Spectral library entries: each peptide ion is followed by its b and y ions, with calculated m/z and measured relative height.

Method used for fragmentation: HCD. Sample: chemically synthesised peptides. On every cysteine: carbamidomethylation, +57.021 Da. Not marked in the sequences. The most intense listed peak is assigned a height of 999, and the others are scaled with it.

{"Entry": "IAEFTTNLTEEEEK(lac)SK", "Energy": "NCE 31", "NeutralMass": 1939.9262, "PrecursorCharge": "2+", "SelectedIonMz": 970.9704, "peaks": {"147.11": [119, "y1"], "185.13": [999, "b2"], "234.14": [313, "y2"], "314.17": [723, "b3"], "434.26": [355, "y3"], "461.24": [44, "b4"], "526.24": [7, "y8^2+"], "562.29": [37, "b5"], "563.30": [258, "y4"], "663.33": [9, "b6"], "690.33": [13, "y11^2+"], "692.35": [271, "y5"], "777.38": [114, "b7"], "814.39": [22, "y13^2+"], "821.39": [251, "y6"], "890.46": [31, "b8"], "950.43": [321, "y7"], "1051.48": [827, "y8"], "1120.55": [88, "b10"], "1164.56": [354, "y9"], "1278.61": [305, "y10"], "1379.65": [308, "y11"], "1480.70": [315, "y12"], "1507.68": [13, "b13"], "1627.77": [121, "y13"], "1756.81": [10, "y14"], "1794.83": [23, "b15"]}}

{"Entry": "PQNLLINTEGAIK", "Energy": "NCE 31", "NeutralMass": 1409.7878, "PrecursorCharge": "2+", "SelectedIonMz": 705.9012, "peaks": {"147.11": [481, "y1"], "226.12": [999, "b2"], "260.20": [45, "y2"], "340.16": [501, "b3"], "453.25": [374, "b4"], "517.30": [83, "y5"], "566.33": [137, "b5"], "657.37": [307, "y12^2+"], "679.41": [86, "b6"], "732.39": [304, "y7"], "793.46": [29, "b7"], "845.47": [716, "y8"], "958.56": [213, "y9"], "1071.64": [92, "y10"], "1080.57": [51, "b10"], "1185.68": [547, "y11"]}}

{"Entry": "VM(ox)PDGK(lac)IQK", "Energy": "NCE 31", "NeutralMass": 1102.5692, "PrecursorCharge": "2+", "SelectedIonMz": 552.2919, "peaks": {"147.11": [61, "y1"], "247.11": [293, "b2"], "275.17": [36, "y2"], "358.67": [2, "b6^2+"], "388.26": [46, "y3"], "429.24": [201, "y7^2+"], "479.24": [1, "b8^2+"], "502.76": [37, "y8^2+"], "516.21": [4, "b5"], "588.37": [13, "y4"], "645.39": [152, "y5"], "716.33": [4, "b6"], "760.42": [54, "y6"], "829.41": [1, "b7"], "857.47": [999, "y7"], "957.47": [1, "b8"], "1004.51": [10, "y8"]}}

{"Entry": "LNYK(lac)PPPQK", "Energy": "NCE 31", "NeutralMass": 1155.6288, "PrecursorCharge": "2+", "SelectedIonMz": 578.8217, "peaks": {"147.11": [61, "y1"], "228.13": [378, "b2"], "275.17": [16, "y2"], "283.67": [4, "y5^2+"], "296.16": [8, "b4^2+"], "344.69": [2, "b5^2+"], "372.22": [167, "y3"], "383.73": [28, "y6^2+"], "391.20": [131, "b3"], "393.21": [27, "b6^2+"], "441.74": [2, "b7^2+"], "469.28": [282, "y4"], "566.33": [999, "y5"], "591.31": [28, "b4"], "688.37": [2, "b5"], "766.45": [102, "y6"], "785.42": [8, "b6"], "929.51": [64, "y7"], "1010.53": [1, "b8"], "1043.55": [15, "y8"]}}

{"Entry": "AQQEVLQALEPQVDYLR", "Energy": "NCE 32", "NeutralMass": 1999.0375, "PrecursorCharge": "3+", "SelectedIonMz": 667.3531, "peaks": {"175.12": [232, "y1"], "200.10": [152, "b2"], "288.20": [70, "y2"], "328.16": [60, "b3"], "445.74": [374, "y7^2+"], "451.27": [133, "y3"], "457.20": [82, "b4"], "510.26": [14, "y8^2+"], "556.27": [228, "b5"], "566.29": [133, "y4"], "665.36": [174, "y5"], "669.36": [204, "b6"], "722.89": [8, "y12^2+"], "793.42": [125, "y6"], "797.42": [165, "b7"], "836.95": [4, "y14^2+"], "868.45": [216, "b8"], "890.47": [999, "y7"], "981.54": [27, "b9"], "1019.52": [154, "y8"], "1132.60": [97, "y9"], "1203.64": [46, "y10"], "1331.70": [5, "y11"]}}

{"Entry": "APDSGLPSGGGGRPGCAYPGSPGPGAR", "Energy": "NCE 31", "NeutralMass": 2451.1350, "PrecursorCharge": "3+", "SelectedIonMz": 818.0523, "peaks": {"169.10": [36, "b2"], "175.12": [148, "y1"], "246.16": [5, "y2"], "284.12": [38, "b3"], "303.18": [4, "y3"], "398.21": [12, "y9^2+"], "400.23": [8, "y4"], "428.18": [82, "b5"], "457.25": [5, "y5"], "515.26": [4, "y11^2+"], "541.26": [125, "b6"], "554.30": [10, "y6"], "555.27": [6, "b13^2+"], "641.34": [15, "y7"], "698.36": [9, "y8"], "725.35": [3, "b8"], "778.87": [13, "y16^2+"], "795.41": [50, "y9"], "807.38": [16, "y17^2+"], "829.37": [17, "b18^2+"], "835.89": [29, "y18^2+"], "864.41": [84, "y19^2+"], "907.92": [30, "y20^2+"], "956.45": [999, "y21^2+"], "1012.99": [99, "y22^2+"], "1041.50": [54, "y23^2+"], "1085.02": [73, "y24^2+"], "1142.53": [76, "y25^2+"], "1246.56": [10, "y13"], "1343.62": [3, "y14"]}}

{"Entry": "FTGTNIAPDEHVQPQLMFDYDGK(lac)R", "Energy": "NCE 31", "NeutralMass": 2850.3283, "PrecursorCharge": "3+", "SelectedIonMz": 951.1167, "peaks": {"175.12": [732, "y1"], "249.12": [819, "b2"], "306.14": [19, "b3"], "375.24": [206, "y2"], "407.19": [86, "b4"], "413.19": [214, "y6^2+"], "432.26": [714, "y3"], "521.24": [174, "b5"], "547.28": [223, "y4"], "592.27": [201, "b11^2+"], "634.32": [237, "b6"], "705.36": [273, "b7"], "710.35": [311, "y5"], "721.34": [267, "y11^2+"], "785.37": [66, "y12^2+"], "825.37": [178, "y6"], "903.44": [101, "y14^2+"], "940.45": [140, "b17^2+"], "967.96": [39, "y15^2+"], "972.44": [423, "y7"], "1025.47": [69, "y16^2+"], "1074.00": [530, "y17^2+"], "1103.48": [544, "y8"], "1109.52": [843, "y18^2+"], "1153.03": [65, "b20^2+"], "1166.06": [71, "y19^2+"], "1216.57": [135, "y9"], "1223.08": [26, "y20^2+"], "1302.11": [85, "y22^2+"], "1344.63": [264, "y10"], "1441.68": [999, "y11"], "1569.74": [237, "y12"], "1668.81": [182, "y13"]}}

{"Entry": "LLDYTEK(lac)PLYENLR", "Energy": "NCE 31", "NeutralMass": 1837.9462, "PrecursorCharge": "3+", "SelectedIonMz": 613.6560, "peaks": {"175.12": [202, "y1"], "227.18": [158, "b2"], "266.15": [1, "y4^2+"], "288.20": [60, "y2"], "342.20": [188, "b3"], "347.68": [19, "y5^2+"], "402.25": [155, "y3"], "452.75": [217, "y7^2+"], "468.24": [27, "b7^2+"], "505.27": [22, "b4"], "516.77": [10, "b8^2+"], "531.29": [227, "y4"], "552.81": [92, "y8^2+"], "606.31": [50, "b5"], "694.35": [736, "y5"], "719.36": [20, "b11^2+"], "735.36": [111, "b6"], "749.38": [24, "y11^2+"], "776.38": [24, "b12^2+"], "807.44": [235, "y6"], "904.49": [999, "y7"], "935.47": [45, "b7"], "1104.60": [26, "y8"], "1145.61": [5, "b9"], "1233.65": [9, "y9"], "1334.70": [30, "y10"], "1497.76": [3, "y11"]}}

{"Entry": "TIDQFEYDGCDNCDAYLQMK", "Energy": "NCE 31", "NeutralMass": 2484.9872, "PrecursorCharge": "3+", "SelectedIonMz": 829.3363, "peaks": {"136.08": [999, "imm. Y"], "147.11": [744, "y1"], "215.14": [782, "b2"], "278.15": [840, "y2"], "330.17": [480, "b3"], "406.21": [527, "y3"], "458.22": [65, "b4"], "514.73": [83, "y8^2+"], "519.30": [545, "y4"], "605.29": [65, "b5"], "629.27": [26, "y10^2+"], "682.36": [327, "y5"], "709.28": [40, "y11^2+"], "734.34": [178, "b6"], "753.40": [236, "y6"], "795.31": [26, "y13^2+"], "868.42": [554, "y7"], "897.40": [83, "b7"], "941.36": [47, "y15^2+"], "1012.43": [80, "b8"], "1028.45": [200, "y8"], "1142.50": [21, "y9"], "1229.48": [39, "b10"], "1257.52": [148, "y10"], "1474.58": [20, "y12"], "1618.58": [46, "b13"], "1967.71": [73, "b16"]}}

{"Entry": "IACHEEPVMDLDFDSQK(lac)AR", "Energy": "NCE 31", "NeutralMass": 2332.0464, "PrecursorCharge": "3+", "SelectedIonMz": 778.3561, "peaks": {"175.12": [727, "y1"], "185.13": [62, "b2"], "246.16": [347, "y2"], "287.67": [20, "y4^2+"], "331.19": [121, "y5^2+"], "370.66": [4, "b6^2+"], "388.70": [9, "y6^2+"], "446.27": [397, "y3"], "462.23": [101, "y7^2+"], "574.33": [212, "y4"], "633.80": [28, "y10^2+"], "648.29": [85, "b11^2+"], "661.36": [999, "y5"], "699.32": [39, "y11^2+"], "705.81": [15, "b12^2+"], "748.86": [91, "y12^2+"], "776.39": [798, "y6"], "797.38": [34, "y13^2+"], "837.36": [38, "b7"], "923.46": [776, "y7"], "936.42": [14, "b8"], "1038.49": [723, "y8"], "1074.97": [10, "y17^2+"], "1079.97": [4, "b18^2+"], "1151.57": [125, "y9"], "1266.60": [140, "y10"], "1397.64": [48, "y11"]}}